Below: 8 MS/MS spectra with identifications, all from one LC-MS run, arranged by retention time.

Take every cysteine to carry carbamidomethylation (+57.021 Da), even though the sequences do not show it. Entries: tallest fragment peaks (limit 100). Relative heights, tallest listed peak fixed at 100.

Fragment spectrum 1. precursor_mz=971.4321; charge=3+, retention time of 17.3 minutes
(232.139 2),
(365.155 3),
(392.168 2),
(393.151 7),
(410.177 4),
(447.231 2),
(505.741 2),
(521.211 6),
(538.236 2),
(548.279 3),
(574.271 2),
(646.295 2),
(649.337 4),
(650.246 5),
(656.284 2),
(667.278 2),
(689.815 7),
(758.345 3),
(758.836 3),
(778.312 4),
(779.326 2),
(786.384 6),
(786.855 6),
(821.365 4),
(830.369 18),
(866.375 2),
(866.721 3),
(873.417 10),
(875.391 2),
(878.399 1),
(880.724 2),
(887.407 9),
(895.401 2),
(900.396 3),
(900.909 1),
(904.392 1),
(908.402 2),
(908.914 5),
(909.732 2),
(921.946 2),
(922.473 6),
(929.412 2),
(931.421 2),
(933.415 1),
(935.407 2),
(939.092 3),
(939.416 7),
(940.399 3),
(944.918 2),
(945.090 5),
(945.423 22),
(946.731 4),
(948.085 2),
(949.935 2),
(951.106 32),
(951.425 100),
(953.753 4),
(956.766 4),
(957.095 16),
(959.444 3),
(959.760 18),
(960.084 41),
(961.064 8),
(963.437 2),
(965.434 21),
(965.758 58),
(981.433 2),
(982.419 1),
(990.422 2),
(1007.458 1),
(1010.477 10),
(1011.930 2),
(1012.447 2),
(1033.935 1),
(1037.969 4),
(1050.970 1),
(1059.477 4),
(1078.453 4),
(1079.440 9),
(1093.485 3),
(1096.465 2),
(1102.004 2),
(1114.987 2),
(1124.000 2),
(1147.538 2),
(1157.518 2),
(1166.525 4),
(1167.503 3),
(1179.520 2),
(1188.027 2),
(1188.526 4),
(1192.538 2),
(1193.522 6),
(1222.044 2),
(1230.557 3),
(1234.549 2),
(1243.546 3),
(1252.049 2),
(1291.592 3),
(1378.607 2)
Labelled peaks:
232.139: y2
447.231: y4
548.279: y5
786.384: y7
873.417: y8
1010.477: y9
505.741: y9^2
1147.538: y10
574.271: y10^2
1291.592: y12
646.295: y12^2
1378.607: y13
689.815: y13^2
758.345: y14^2
786.855: y15^2
830.369: y16^2
908.914: y17^2
1059.477: y20^2
1188.027: y22^2
1252.049: y23^2
880.724: y24^3
909.732: y25^3
410.177: b4
538.236: b5
667.278: b6
981.433: b9
1096.465: b10
821.365: y16-H2O^2
900.396: y17-NH3^2
1007.458: y19-NH3^2
1050.970: y20-NH3^2
1114.987: y21-NH3^2
1179.520: y22-NH3^2
1243.546: y23-NH3^2
392.168: b4-H2O
393.151: b4-NH3
521.211: b5-NH3
650.246: b6-NH3
778.312: b7-NH3
963.437: b9-H2O
1078.453: b10-H2O
1079.440: b10-NH3
758.836: b14-H2O^2
1011.930: b19-NH3^2
965.434: precursor-H2O^3
965.758: precursor-NH3^3
1188.526: y22^2+i
Candidate sequences:
  QGSHQEQSVDR(cit)SGHSGSHHSHTTSQGR: 0.90
PTMs: citrullination on R11; Molecular formula: C113H174N46O46; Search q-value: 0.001; Species: Homo sapiens; Order taken from the database: Q1-G2, S8-V9, G16-S17, H21-T22, S24-Q25, G26-R27

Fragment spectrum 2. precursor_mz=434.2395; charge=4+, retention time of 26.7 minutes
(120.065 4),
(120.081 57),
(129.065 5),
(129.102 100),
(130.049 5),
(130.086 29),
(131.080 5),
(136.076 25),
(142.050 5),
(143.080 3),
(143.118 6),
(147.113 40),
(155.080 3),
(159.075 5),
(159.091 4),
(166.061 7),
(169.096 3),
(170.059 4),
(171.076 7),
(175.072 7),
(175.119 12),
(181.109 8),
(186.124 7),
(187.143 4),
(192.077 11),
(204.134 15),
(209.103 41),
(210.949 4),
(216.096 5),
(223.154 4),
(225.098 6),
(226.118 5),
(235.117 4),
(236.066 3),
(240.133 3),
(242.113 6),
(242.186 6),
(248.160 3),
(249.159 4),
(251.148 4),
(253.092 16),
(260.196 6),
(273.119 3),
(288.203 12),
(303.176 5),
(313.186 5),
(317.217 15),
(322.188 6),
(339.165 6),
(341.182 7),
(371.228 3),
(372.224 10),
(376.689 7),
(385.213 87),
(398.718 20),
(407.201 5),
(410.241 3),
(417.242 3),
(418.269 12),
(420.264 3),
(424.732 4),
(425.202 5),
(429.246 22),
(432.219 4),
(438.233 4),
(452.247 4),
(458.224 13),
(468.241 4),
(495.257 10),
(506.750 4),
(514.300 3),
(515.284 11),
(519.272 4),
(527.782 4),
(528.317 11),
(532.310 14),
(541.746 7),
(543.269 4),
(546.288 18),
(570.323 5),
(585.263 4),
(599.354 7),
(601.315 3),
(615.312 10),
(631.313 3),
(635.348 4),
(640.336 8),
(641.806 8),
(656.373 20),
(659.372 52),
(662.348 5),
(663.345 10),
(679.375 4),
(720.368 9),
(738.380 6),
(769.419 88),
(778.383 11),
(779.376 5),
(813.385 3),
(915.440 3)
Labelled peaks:
147.113: y1
260.196: y2
317.217: y3
418.269: y4
532.310: y5
679.375: y6
242.186: b2
371.228: b3
527.782: b9^2
601.315: b10^2
129.102: y1-H2O
130.086: y1-NH3
514.300: y5-H2O
515.284: y5-NH3
662.348: y6-NH3
519.272: b9-NH3^2
120.081: imm(F)
663.345: y6-NH3+i
Candidate sequences:
  LKEANKQQNFNTGIK with an M+1 precursor: 0.99
PTMs: none; Molecular formula: C75H125N23O24; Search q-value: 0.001; Species: Homo sapiens; Order taken from the database: L1-K2, A4-N9

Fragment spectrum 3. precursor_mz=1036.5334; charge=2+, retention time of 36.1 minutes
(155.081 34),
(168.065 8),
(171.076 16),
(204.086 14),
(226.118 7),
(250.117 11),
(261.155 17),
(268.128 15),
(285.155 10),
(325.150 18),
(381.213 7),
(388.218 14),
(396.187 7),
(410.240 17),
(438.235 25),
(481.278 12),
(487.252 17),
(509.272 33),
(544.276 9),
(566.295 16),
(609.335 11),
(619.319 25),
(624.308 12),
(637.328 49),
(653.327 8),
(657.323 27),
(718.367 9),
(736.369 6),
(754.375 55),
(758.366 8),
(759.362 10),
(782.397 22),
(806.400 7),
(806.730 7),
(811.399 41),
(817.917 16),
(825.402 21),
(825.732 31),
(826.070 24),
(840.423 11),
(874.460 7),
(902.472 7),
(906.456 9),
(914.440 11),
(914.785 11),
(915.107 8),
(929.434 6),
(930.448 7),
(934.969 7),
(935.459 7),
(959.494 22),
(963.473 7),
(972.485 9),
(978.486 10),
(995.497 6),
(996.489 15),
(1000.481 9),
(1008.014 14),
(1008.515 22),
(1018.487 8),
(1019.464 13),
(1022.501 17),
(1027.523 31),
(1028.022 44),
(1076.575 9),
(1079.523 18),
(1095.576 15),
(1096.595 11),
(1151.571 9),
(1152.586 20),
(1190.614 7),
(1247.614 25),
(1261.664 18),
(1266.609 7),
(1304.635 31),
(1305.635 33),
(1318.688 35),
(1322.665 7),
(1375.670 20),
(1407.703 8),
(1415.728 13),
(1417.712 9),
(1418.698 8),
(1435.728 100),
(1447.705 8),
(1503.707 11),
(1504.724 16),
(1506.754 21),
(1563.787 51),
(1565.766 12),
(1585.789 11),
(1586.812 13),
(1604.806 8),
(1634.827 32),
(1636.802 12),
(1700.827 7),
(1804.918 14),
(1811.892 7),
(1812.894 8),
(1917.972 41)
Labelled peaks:
261.155: y3
487.252: y5
544.276: y6
657.323: y7
754.375: y8
811.399: y9
996.489: y12
1152.586: y13
1322.665: y15
1435.728: y16
718.367: y16^2
1506.754: y17
1563.787: y18
782.397: y18^2
1634.827: y19
817.917: y19^2
874.460: y20^2
1804.918: y21
1917.972: y22
959.494: y22^2
1008.014: y23^2
155.081: b2
268.128: b3
325.150: b4
438.235: b5
509.272: b6
566.295: b7
637.328: b8
1076.575: b12
1190.614: b14
1261.664: b15
1318.688: b16
1415.728: b17
1585.789: b19
1811.892: b21
906.456: b21^2
934.969: b22^2
963.473: b23^2
736.369: y8-H2O
1305.635: y15-NH3
653.327: y15-NH3^2
1417.712: y16-H2O
1418.698: y16-NH3
250.117: b3-H2O
619.319: b8-H2O
902.472: b11-H2O
410.240: a5
481.278: a6
609.335: a8
1027.523: precursor-H2O^2
1028.022: precursor-NH3^2
171.076: int P(ox)G
226.118: int AGP
381.213: int PP(ox)GL
1008.515: y23^2+i
1812.894: b21+i
Candidate sequences:
  GPP(ox)GLAGAP(ox)GLRGGAGPP(ox)GPEGGK: 0.90
PTMs: oxidation on P3, oxidation on P9 and oxidation on P18; Molecular formula: C88H142N28O30; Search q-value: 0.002; Species: Homo sapiens; Order taken from the database: G10-L11, P20-E21

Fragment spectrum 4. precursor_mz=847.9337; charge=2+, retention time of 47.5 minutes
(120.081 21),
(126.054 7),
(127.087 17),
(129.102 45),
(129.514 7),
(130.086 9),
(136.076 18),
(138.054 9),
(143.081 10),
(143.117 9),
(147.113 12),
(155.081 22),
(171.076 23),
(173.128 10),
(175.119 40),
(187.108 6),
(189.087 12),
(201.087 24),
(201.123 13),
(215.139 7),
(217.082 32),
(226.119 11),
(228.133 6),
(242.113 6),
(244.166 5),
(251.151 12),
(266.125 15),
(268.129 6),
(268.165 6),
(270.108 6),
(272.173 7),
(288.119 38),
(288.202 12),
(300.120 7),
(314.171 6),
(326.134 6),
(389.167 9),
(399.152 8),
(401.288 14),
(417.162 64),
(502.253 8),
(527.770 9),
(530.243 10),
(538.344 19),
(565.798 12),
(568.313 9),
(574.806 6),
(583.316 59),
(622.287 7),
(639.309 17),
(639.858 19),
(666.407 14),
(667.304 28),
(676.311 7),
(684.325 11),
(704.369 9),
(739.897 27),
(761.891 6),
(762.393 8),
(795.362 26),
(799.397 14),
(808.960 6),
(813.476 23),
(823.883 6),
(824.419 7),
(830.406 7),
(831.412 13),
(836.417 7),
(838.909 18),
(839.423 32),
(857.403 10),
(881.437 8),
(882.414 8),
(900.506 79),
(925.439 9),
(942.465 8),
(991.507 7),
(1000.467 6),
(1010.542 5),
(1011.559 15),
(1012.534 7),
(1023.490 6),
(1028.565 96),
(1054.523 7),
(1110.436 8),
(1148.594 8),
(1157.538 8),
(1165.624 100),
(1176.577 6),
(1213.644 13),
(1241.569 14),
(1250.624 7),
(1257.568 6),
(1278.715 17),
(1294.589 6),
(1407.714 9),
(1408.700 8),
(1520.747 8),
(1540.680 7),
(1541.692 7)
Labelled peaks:
175.119: y1
288.202: y2
401.288: y3
538.344: y4
666.407: y5
813.476: y6
900.506: y7
1028.565: y8
1165.624: y9
583.316: y9^2
1278.715: y10
639.858: y10^2
704.369: y11^2
739.897: y12^2
217.082: b2
288.119: b3
417.162: b4
530.243: b5
667.304: b6
795.362: b7
1294.589: b11
1520.747: b13
1010.542: y8-H2O
1148.594: y9-NH3
574.806: y9-NH3^2
270.108: b3-H2O
399.152: b4-H2O
189.087: a2
389.167: a4
502.253: a5
639.309: a6
839.423: precursor-NH3^2
201.087: int EA
251.151: int IH
266.125: int HQ
314.171: int AEI
120.081: imm(F)
Candidate sequences:
  SEAEIHQSFQHLLR: 0.99
PTMs: none; Molecular formula: C74H115N23O23; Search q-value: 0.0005; Species: Homo sapiens; Order taken from the database: S1-E2

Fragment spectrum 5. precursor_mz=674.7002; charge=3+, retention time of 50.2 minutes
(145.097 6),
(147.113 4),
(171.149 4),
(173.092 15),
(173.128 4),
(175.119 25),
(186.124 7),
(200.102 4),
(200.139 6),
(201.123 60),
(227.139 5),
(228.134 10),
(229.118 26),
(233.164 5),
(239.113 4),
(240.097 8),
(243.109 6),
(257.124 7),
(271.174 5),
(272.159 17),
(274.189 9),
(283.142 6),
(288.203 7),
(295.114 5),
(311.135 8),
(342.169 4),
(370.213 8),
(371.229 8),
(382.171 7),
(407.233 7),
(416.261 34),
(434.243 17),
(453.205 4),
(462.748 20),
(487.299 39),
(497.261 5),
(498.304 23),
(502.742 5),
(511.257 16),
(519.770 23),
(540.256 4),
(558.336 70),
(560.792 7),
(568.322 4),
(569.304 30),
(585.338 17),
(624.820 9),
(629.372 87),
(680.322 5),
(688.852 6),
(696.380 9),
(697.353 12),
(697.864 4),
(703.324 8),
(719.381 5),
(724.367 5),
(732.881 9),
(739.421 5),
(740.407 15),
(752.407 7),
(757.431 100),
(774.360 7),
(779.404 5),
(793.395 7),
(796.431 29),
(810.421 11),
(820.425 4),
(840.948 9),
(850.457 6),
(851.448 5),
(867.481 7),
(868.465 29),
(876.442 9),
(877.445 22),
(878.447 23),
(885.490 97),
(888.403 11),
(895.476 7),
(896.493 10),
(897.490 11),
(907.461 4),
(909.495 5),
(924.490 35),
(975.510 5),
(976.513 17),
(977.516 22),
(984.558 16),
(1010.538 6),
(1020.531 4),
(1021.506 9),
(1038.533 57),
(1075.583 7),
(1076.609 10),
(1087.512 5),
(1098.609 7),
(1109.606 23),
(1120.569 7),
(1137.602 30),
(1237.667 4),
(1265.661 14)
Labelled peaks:
175.119: y1
288.203: y2
416.261: y4
487.299: y5
558.336: y6
629.372: y7
757.431: y8
885.490: y9
984.558: y10
1098.609: y11
719.381: y14^2
840.948: y16^2
897.490: y17^2
229.118: b2
498.304: b4
585.338: b5
796.431: b7
924.490: b8
462.748: b8^2
1038.533: b9
519.770: b9^2
1137.602: b10
569.304: b10^2
1265.661: b11
732.881: b13^2
271.174: y2-NH3
740.407: y8-NH3
868.465: y9-NH3
779.404: b7-NH3
907.461: b8-NH3
1020.531: b9-H2O
1021.506: b9-NH3
511.257: b9-NH3^2
1120.569: b10-NH3
560.792: b10-NH3^2
624.820: b11-NH3^2
688.852: b12-NH3^2
724.367: b13-NH3^2
201.123: a2
896.493: a8
1010.538: a9
1109.606: a10
1237.667: a11
200.102: int QA
200.139: int VQ-CO
228.134: int VQ
243.109: int NQ
257.124: int QQ
Candidate sequences:
  DLLRSPNQNVQQAAAGALR: 0.99
PTMs: none; Molecular formula: C84H144N30O28; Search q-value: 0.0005; Species: Homo sapiens; Order taken from the database: D1-L2, P6-N7, G16-A17

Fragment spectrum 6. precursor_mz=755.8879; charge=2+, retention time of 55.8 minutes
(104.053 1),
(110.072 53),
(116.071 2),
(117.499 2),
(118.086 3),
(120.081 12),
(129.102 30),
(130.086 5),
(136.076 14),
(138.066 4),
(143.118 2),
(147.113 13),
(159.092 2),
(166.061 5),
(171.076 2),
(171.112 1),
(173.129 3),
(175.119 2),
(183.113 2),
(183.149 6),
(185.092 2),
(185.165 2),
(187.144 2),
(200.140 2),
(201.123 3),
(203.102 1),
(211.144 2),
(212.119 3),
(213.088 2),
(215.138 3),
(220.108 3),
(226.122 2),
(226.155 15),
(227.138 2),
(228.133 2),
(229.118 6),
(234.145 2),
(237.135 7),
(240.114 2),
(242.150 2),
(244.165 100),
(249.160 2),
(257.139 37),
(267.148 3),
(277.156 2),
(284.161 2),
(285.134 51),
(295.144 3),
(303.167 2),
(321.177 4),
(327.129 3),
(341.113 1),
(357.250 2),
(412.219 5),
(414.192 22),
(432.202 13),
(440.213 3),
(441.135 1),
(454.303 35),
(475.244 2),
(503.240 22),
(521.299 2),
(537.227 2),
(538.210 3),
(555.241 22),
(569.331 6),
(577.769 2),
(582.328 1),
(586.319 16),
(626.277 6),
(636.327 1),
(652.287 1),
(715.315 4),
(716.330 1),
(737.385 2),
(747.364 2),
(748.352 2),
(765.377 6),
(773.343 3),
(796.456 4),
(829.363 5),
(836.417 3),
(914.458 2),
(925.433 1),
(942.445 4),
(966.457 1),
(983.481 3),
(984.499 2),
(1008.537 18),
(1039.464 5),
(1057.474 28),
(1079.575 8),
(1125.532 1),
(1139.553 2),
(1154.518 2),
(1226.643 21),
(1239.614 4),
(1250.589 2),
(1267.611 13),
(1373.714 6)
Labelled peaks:
147.113: y1
244.165: y2
357.250: y3
454.303: y4
569.331: y5
796.456: y7
1008.537: y9
1079.575: y10
1226.643: y11
1373.714: y12
285.134: b2
432.202: b3
503.240: b4
715.315: b6
829.363: b7
942.445: b8
1057.474: b9
1154.518: b10
577.769: b10^2
1267.611: b11
129.102: y1-H2O
130.086: y1-NH3
226.155: y2-H2O
227.138: y2-NH3
414.192: b3-H2O
1039.464: b9-H2O
1250.589: b11-NH3
257.139: a2
475.244: a4
914.458: a8
1239.614: a11
183.149: int PI-CO
185.092: int PD-CO
200.140: int NL-CO
201.123: int LD-CO
211.144: int PI
213.088: int PD
228.133: int NL
229.118: int LD
267.148: int FF-CO
295.144: int FF
327.129: int PDN
440.213: int PDNL
555.241: int PDNLD
110.072: imm(H)
120.081: imm(F)
Candidate sequences:
  HFFAPDNLDPIPK: 0.99
PTMs: none; Molecular formula: C72H103N17O19; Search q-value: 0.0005; Species: Homo sapiens; Order taken from the database: P5-D6

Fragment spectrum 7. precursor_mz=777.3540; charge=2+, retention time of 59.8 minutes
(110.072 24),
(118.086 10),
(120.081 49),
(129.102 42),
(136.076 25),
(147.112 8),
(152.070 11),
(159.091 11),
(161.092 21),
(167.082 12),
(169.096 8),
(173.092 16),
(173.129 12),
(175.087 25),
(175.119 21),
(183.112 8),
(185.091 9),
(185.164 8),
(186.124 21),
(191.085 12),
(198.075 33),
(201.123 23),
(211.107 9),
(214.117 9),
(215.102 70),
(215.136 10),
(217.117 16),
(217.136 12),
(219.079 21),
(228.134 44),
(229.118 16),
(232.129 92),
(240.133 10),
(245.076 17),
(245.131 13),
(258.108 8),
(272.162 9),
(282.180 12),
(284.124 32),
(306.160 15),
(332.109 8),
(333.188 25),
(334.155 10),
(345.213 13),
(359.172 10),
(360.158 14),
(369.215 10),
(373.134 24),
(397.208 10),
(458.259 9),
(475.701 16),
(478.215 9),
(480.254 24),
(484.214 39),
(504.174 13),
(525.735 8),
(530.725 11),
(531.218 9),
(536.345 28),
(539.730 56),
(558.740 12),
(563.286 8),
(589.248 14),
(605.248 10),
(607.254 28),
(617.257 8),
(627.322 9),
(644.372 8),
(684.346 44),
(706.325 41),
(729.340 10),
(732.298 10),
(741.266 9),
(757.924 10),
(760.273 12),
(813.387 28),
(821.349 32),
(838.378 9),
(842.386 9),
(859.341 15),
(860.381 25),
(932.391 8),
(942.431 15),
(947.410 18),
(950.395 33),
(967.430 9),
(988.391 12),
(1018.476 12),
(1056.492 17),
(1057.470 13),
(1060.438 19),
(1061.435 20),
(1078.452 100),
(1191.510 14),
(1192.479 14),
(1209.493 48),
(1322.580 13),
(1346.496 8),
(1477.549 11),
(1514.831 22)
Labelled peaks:
118.086: y1
232.129: y2
345.213: y3
219.079: b2
478.215: b4
607.254: b5
706.325: b6
821.349: b7
950.395: b8
475.701: b8^2
1078.452: b9
539.730: b9^2
1209.493: b10
605.248: b10^2
1322.580: b11
214.117: y2-H2O
215.102: y2-NH3
332.109: b3-H2O
589.248: b5-H2O
932.391: b8-H2O
1060.438: b9-H2O
1061.435: b9-NH3
530.725: b9-H2O^2
531.218: b9-NH3^2
191.085: a2
359.172: int MLN
373.134: int DEQ
504.174: int DEQM
Candidate sequences:
  MSMKEVDEQMLNV: 0.99
PTMs: none; Molecular formula: C63H108N16O23S3; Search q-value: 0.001; Order taken from the database: M1-S2, M3-K4

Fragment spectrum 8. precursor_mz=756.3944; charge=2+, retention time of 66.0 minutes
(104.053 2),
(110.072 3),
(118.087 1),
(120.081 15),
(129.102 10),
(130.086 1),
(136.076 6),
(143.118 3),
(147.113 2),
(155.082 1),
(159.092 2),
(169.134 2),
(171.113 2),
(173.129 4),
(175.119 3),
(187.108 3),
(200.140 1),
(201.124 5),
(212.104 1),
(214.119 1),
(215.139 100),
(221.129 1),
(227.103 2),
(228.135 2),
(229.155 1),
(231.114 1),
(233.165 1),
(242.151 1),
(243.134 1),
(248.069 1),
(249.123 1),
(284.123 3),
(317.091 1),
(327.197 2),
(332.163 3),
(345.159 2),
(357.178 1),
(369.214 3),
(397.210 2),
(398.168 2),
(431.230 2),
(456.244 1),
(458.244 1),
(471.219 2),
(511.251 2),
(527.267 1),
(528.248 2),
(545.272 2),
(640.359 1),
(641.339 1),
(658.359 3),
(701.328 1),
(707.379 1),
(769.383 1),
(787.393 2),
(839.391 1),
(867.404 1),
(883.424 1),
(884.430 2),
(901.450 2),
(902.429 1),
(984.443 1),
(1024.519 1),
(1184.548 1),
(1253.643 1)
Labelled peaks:
118.087: y1
215.139: y2
201.124: b2
332.163: b3
431.230: b4
545.272: b5
658.359: b6
787.393: b7
901.450: b8
1184.548: b11
707.379: y7-H2O
527.267: b5-H2O
528.248: b5-NH3
640.359: b6-H2O
641.339: b6-NH3
769.383: b7-H2O
883.424: b8-H2O
884.430: b8-NH3
173.129: a2
143.118: int GI-CO
171.113: int GI
200.140: int NI-CO
212.104: int NP
214.119: int VN
227.103: int PE
228.135: int NI
231.114: int VM
243.134: int IE
284.123: int PEG
345.159: int MVN
357.178: int NIE
397.210: int PEGI
398.168: int NPEG
456.244: int VNIE
458.244: int MVNI
471.219: int NIEN
104.053: imm(M)
Candidate sequences:
  TVMVNIENPEGIPV: 0.99
PTMs: none; Molecular formula: C66H110N16O22S; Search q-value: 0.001; Species: Homo sapiens; Order taken from the database: T1-V2, P9-G11

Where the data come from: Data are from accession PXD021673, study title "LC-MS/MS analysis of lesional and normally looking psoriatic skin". Species of origin: Homo sapiens. Experimental condition: material: healthy skin; clinical group: healthy volunteer. The proteins were cleaved with trypsin. For these measurements the instrument was Q Exactive and fragmentation was done by HCD.